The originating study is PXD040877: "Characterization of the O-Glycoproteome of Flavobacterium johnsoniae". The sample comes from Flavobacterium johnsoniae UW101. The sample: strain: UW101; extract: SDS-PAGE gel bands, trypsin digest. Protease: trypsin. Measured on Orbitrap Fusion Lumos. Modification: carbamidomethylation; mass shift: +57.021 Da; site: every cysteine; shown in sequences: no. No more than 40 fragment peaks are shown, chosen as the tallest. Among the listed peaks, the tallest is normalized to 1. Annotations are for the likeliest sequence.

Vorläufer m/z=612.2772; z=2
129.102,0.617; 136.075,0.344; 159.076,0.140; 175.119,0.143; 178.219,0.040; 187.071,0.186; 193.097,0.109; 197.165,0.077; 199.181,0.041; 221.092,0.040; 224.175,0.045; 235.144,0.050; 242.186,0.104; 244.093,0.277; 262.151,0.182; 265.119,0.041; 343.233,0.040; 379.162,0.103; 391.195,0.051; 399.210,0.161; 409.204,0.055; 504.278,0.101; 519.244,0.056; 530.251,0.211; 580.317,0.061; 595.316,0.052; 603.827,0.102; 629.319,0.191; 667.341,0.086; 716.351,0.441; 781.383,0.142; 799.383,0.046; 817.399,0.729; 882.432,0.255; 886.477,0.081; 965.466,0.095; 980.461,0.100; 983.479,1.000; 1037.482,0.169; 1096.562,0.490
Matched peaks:
* 175.12 = y(1)+ +R
* 399.21 = y(3)+ +SH
* 530.25 = y(4)+ +M
* 629.32 = y(5)+ +V
* 716.35 = y(6)+ +S
* 817.40 = y(7)+ +T
* 409.20 = y(7)++
* 980.46 = y(8)+ +Y
* 1037.48 = y(9)+ +G
* 519.24 = y(9)++
* 187.07 = b(2)+ +N(deam)A
* 244.09 = b(3)+ +G
* 799.38 = y(7)-H2O+
* 159.08 = a(2)+
* 193.10 = int GY-CO
* 221.09 = int GY
* 265.12 = int YT
* 136.08 = Y immonium
Rank 1: N(deam)AGYTSVMSHR [very likely, 95%]
Elemental formula: C50H78N16O18S | Calculated mass: 1222.5401 Da | Mass error: -0.2 ppm | Share of listed intensity explained: 47% | Backbone bonds with an ion: 8 of 10 | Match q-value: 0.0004 | Organism: Flavobacterium johnsoniae | Stretches of unproven order: N1-A2, S9-H10